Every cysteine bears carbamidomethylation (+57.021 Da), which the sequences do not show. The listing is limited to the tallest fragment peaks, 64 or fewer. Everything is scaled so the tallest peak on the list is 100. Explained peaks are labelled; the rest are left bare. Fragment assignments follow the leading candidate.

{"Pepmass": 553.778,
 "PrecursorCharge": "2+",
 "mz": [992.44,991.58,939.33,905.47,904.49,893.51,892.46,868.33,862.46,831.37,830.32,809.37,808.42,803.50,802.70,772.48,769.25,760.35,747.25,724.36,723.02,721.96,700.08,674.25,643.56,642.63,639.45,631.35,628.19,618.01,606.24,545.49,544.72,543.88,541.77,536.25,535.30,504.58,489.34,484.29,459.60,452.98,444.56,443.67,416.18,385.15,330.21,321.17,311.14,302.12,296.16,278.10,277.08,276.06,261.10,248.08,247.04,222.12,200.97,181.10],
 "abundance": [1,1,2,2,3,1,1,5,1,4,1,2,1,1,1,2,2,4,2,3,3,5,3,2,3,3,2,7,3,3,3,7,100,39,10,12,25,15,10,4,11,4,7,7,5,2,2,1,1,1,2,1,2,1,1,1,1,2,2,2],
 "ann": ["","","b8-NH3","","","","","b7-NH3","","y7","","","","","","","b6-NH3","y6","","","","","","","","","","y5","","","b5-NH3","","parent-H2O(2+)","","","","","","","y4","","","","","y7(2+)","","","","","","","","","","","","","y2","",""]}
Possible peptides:
#1 QFAEM(ox)YVAK(+4) - 99%
Calculated mass: 1105.5416 Da; Matched intensity: 39%; Cleavages seen: 5 of 8; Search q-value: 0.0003; Species: Homo sapiens; Observed mass: 1105.541 Da

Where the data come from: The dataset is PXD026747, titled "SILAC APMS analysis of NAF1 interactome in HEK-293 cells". The sample is from Homo sapiens. Affinity purification of GFP-tagged H/ACA RNP proteins (NAF1, NHP2, GAR1) from inducible HEK293 cells with SILAC labelling against control cells without the tagged protein. The aim is to map the interactome and the assembly intermediates of box H/ACA RNPs. Cleaved with trypsin. Instrument: LTQ Orbitrap Elite. Fragments were measured at unit resolution, so match them within 0.5 m/z.